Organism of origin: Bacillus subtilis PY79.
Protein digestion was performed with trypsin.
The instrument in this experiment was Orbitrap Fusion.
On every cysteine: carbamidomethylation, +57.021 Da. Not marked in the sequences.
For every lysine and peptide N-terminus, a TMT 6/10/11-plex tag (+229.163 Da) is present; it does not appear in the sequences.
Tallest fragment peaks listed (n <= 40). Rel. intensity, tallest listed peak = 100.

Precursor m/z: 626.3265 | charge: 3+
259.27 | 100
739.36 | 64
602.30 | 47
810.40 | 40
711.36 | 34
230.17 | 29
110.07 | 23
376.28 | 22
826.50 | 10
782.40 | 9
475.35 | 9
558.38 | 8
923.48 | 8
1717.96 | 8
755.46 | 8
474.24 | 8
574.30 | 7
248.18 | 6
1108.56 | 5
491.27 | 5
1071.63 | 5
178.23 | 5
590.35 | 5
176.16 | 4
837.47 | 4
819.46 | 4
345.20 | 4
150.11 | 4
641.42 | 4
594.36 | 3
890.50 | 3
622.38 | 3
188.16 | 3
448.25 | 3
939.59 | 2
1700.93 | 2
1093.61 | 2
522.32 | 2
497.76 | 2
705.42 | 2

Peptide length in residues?
It has 12 residues.

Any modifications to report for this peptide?
Yes. To be listed: oxidation on M9 and oxidation on M10.

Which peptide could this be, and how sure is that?
DEQHAIANM[Oxidation]M[Oxidation]VK
Estimated probability: 99%

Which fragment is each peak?
m/z 110.07: imm(H)
m/z 230.17: intact tag
m/z 345.20: b1
m/z 376.28: y1
m/z 474.24: b2
m/z 475.35: y2
m/z 497.76: b7++
m/z 558.38: y3-CH4SO
m/z 574.30: a3
m/z 602.30: b3
m/z 622.38: y3
m/z 705.42: y4-CH4SO
m/z 711.36: a4
m/z 739.36: b4
m/z 782.40: a5
m/z 810.40: b5
m/z 819.46: y5-CH4SO
m/z 890.50: y6-CH4SO
m/z 923.48: b6
m/z 1108.56: b8

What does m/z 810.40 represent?
The peak at m/z 810.40 is the ion b5, which here means the first 5 residues (DEQHA), charge 1+.